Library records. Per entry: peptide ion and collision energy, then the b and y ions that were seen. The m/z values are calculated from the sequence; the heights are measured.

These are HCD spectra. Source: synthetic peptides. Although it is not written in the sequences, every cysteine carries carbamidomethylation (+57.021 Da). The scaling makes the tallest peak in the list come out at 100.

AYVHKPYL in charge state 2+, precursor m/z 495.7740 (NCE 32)
	132.102=14 (y(1))
	235.108=100 (b(2))
	295.165=18 (y(2))
	329.190=54 (y(5) 2+)
	334.176=3 (b(3))
	378.724=64 (y(6) 2+)
	392.218=58 (y(3))
	430.227=8 (b(7) 2+)
	460.255=31 (y(7) 2+)
	471.235=14 (b(4))
	520.313=56 (y(4))
	599.330=13 (b(5))
	657.372=60 (y(5))
	696.383=3 (b(6))
	756.440=30 (y(6))
	859.446=5 (b(7))
	919.504=5 (y(7))

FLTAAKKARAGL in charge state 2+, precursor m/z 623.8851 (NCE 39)
	132.102=2 (y(1))
	189.123=2 (y(2))
	260.160=1 (y(3))
	261.160=64 (b(2))
	308.200=1 (y(6) 2+)
	362.207=22 (b(3))
	372.248=12 (y(7) 2+)
	407.767=19 (y(8) 2+)
	416.262=9 (y(4))
	433.245=4 (b(4))
	443.285=19 (y(9) 2+)
	487.299=46 (y(5))
	493.809=48 (y(10) 2+)
	494.309=17 (b(9) 2+)
	504.282=2 (b(5))
	550.351=17 (y(11) 2+)
	558.338=2 (b(11) 2+)
	615.394=91 (y(6))
	743.489=66 (y(7))
	814.526=76 (y(8))
	885.563=64 (y(9))
	986.611=100 (y(10))
	987.610=32 (b(9))
	1099.695=5 (y(11))

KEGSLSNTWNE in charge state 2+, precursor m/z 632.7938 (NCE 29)
	148.060=36 (y(1))
	258.145=5 (b(2))
	262.103=100 (y(2))
	315.166=4 (b(3))
	402.198=7 (b(4))
	409.206=10 (b(8) 2+)
	448.183=11 (y(3))
	502.246=5 (b(9) 2+)
	515.282=21 (b(5))
	549.230=3 (y(4))
	559.267=4 (b(10) 2+)
	602.314=12 (b(6))
	716.357=20 (b(7))
	750.305=1 (y(6))
	817.405=55 (b(8))
	950.421=1 (y(8))
	1003.484=38 (b(9))
	1117.527=8 (b(10))

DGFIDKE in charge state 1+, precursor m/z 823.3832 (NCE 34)
	173.056=3 (b(2))
	276.155=51 (y(2))
	320.124=100 (b(3))
	391.182=53 (y(3))
	433.208=14 (b(4))
	504.266=17 (y(4))
	548.235=11 (b(5))
	651.335=3 (y(5))
	676.330=3 (b(6))
	708.356=17 (y(6))

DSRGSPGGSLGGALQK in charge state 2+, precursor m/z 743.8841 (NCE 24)
	147.113=9 (y(1))
	275.171=12 (y(2))
	359.167=3 (b(3))
	388.255=6 (y(3))
	459.293=2 (y(4))
	486.231=1 (b(11) 2+)
	503.221=9 (b(5))
	514.741=5 (b(12) 2+)
	516.314=3 (y(5))
	550.260=11 (b(13) 2+)
	573.336=7 (y(6))
	606.802=5 (b(14) 2+)
	642.855=1 (y(14) 2+)
	670.831=7 (b(15) 2+)
	686.371=100 (y(15) 2+)
	714.317=2 (b(8))
	801.349=4 (b(9))
	914.433=6 (b(10))
	971.454=3 (b(11))
	984.547=8 (y(11))
	1028.476=3 (b(12))
	1099.513=13 (b(13))
	1128.601=2 (y(13))
	1212.597=19 (b(14))
	1340.655=10 (b(15))